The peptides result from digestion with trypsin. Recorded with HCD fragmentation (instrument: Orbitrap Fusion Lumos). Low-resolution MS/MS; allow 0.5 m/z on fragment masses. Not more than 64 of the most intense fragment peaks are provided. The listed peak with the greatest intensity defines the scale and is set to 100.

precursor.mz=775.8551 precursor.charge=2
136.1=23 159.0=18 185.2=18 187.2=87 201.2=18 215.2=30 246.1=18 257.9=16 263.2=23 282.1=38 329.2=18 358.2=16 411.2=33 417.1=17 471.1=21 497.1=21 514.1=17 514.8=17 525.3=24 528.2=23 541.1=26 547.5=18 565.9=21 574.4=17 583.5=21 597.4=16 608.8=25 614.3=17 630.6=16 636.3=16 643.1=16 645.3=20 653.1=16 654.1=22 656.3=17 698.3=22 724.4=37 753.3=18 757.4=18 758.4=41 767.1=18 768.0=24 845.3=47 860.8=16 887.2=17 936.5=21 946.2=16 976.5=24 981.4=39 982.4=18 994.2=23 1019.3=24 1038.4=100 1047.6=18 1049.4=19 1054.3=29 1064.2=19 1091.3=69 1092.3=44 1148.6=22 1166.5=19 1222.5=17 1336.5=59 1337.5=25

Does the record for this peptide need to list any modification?
Yes, this peptide carries a heavy SILAC label on R12.

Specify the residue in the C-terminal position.
The residue is arginine (R).

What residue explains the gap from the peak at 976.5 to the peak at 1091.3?
A difference of 114.8 is observed; it matches aspartate (D), residue mass 115.0.

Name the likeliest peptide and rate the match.
TLNMDMFTWEPR[Label:13C(6)15N(4)]
Probability: 99%

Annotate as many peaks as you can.
y1 185.2
y2 282.1
y3 411.2
y4 597.4
y5 698.3
y6 845.3
y7 976.5
y8 1091.3
y9 1222.5
y10 1336.5
b2 215.2
b3 329.2
a2 187.2
parent-H2O++ 767.1
Imm-W 159.0
y8 isotope 1092.3
y10 isotope 1337.5

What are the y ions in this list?
y1, y2, y3, y4, y5, y6, y7, y8, y9 and y10.

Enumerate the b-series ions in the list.
b2 and b3.

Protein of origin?
EGF-like repeat and discoidin I-like domain-containing protein 3 (EDIL3, A0A8D0HYM5), residues 343 to 354 (not unique: other genes encoding it, 11).

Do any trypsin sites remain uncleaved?
No missed sites.